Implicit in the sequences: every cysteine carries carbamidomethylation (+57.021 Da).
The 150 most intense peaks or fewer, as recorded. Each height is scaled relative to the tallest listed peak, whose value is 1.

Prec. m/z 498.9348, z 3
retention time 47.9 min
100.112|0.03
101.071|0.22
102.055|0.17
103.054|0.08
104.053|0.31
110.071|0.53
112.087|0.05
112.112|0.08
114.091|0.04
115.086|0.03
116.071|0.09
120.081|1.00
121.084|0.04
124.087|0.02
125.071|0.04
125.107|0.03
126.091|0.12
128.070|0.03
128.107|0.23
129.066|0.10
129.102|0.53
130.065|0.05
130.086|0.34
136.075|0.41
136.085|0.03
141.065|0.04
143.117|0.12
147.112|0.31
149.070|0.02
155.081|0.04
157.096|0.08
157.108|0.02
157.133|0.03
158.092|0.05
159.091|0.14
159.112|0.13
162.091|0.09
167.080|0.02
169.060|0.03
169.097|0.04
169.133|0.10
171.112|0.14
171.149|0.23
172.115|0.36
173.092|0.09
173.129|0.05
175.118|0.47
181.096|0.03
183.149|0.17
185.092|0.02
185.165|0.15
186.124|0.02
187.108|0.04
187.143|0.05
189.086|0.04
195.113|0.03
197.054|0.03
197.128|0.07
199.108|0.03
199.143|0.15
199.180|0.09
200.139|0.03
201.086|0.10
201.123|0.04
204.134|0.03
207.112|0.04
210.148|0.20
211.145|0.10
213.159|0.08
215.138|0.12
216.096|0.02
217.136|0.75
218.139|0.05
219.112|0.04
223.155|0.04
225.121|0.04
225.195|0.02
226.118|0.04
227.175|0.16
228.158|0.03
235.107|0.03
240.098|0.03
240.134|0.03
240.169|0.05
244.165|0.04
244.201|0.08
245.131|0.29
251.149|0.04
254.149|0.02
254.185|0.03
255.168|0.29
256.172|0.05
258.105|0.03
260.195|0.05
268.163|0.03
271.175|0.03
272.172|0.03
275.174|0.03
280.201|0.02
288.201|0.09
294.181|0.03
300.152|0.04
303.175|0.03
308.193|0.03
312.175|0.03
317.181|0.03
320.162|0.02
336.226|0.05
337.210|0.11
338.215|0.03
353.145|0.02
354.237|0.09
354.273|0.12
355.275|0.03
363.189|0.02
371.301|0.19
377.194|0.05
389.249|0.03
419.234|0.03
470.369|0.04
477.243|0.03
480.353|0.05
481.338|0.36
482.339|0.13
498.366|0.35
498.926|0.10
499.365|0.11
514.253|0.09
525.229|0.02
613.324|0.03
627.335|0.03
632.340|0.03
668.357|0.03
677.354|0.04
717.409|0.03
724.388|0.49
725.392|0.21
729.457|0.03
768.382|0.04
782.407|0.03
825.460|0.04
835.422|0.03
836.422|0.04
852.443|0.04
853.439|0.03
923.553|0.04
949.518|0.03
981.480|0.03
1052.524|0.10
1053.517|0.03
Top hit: MLVVAEQPLHAMR (near certain, 99%)
Molecular formula: C65H111N19O17S2
Precursor error: -1.4 ppm
Cleavages seen: 9 of 12
Organism: Homo sapiens
Order not shown by the fragments: M1-L2, A11-M12
Annotation:
m/z 175.118: y1
m/z 377.194: y3
m/z 514.253: y4
m/z 627.335: y5
m/z 724.388: y6
m/z 852.443: y7
m/z 981.480: y8
m/z 1052.524: y9
m/z 245.131: b2
m/z 157.108: y1-18
m/z 158.092: y1-17
m/z 835.422: y7-17
m/z 217.136: a2
m/z 300.152: internal VAE
m/z 419.234: internal PLHA
m/z 101.071: Q immonium
m/z 102.055: E immonium
m/z 104.053: M immonium
m/z 110.071: H immonium
m/z 112.087: R-17 immonium
m/z 218.139: a2+i
m/z 725.392: y6+i
m/z 853.439: y7+i

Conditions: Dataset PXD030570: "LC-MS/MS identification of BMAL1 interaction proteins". The sample was sourced from Homo sapiens. The digestion used trypsin. Spectra from Q Exactive, fragmentation method HCD.